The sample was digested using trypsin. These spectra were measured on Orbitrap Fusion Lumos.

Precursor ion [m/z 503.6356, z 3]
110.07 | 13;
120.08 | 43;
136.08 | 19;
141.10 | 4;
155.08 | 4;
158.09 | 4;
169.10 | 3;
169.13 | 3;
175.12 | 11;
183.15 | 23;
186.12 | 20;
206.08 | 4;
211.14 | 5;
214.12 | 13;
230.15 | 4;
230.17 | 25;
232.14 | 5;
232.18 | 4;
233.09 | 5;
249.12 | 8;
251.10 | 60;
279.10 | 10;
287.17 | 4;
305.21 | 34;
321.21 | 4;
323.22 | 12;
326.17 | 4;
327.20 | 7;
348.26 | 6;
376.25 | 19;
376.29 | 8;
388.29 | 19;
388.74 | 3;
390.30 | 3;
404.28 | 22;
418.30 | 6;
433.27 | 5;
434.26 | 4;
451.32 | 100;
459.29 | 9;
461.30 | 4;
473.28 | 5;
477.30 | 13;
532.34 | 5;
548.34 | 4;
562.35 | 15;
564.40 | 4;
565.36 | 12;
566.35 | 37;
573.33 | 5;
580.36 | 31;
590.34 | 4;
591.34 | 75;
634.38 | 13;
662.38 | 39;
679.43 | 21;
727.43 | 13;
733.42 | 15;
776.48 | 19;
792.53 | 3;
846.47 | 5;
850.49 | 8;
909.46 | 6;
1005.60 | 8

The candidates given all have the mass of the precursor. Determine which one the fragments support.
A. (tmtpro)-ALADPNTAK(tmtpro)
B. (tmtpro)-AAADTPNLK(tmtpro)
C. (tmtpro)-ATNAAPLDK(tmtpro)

C - (tmtpro)-ATNAAPLDK(tmtpro). Matching the b and y ions to the spectrum gives 2 for A, 3 for B and 10 for C.

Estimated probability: 0.99
Fragment assignments: y1 +K(tmtpro) at 451.32, y2 +D at 566.35, y3 +L at 679.43, y4 +P at 776.48, y4++ at 388.74, b1 +(tmtpro)-A at 376.25, b2 +T at 477.30, b3 +N at 591.34, b4 +A at 662.38, b5 +A at 733.42, y2-H2O at 548.34, b2-H2O at 459.29, b3-H2O at 573.33, a1 at 348.26, a4 at 634.38, PLD internal at 326.17, tag ion at 305.21